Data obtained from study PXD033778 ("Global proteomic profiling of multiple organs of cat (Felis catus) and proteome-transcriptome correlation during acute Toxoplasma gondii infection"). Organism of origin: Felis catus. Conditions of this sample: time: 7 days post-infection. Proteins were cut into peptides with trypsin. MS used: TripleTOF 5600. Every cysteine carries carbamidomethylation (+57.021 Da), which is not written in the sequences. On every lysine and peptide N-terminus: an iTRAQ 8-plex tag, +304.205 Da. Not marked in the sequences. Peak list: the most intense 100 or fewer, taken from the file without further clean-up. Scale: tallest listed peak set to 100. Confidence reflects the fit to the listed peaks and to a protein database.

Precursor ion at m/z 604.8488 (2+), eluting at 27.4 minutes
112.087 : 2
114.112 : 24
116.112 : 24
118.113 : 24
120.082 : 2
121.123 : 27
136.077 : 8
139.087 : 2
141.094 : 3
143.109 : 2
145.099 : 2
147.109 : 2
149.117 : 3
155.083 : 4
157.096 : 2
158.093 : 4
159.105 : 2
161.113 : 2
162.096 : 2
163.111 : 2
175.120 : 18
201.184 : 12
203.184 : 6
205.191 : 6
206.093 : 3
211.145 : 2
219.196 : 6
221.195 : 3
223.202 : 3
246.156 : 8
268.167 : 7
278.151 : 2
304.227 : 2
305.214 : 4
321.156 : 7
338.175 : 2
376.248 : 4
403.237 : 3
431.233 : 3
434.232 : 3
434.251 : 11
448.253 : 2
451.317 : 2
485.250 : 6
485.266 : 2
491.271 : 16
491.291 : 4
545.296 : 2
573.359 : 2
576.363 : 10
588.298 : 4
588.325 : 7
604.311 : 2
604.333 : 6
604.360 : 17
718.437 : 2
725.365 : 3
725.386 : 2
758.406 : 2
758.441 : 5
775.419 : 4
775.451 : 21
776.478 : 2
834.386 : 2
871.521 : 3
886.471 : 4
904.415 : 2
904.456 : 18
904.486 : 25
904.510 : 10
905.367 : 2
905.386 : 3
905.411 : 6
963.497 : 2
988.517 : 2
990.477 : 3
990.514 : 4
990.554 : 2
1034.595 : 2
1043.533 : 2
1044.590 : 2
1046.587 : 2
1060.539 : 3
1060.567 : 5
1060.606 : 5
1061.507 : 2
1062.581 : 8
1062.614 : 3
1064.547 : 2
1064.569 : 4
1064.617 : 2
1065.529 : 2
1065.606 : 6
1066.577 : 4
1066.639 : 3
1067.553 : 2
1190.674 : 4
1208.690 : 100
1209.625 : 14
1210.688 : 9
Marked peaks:
112.087: imm R-17
114.112: reporter
116.112: reporter
118.113: reporter
121.123: reporter
136.077: imm Y
158.093: y1-17
175.120: y1
268.167: int(GIP)
305.214: intact tag
321.156: y2-17
431.233: int(PGLY)
434.232: y3-17
434.251: b1
491.271: b2
576.363: a3
588.325: y5-17
718.437: y6
758.406: y7-17
758.441: b5
775.451: y7
871.521: b6
1034.595: b7
Peptide: EGIPGLYR (confidence 98%)
Mods: only the fixed ones
Calculated monoisotopic mass: 1207.6868 Da
Mass error: -3.1 ppm
Explained intensity: 36%
Bonds covered: 5 of 7
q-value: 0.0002
Protein: EF-hand domain-containing protein (SLC25A24, A0ABI7Y9C3)
Organism: Felis catus
Observed mass: 1207.683 Da
Order not shown by the fragments: I3-G5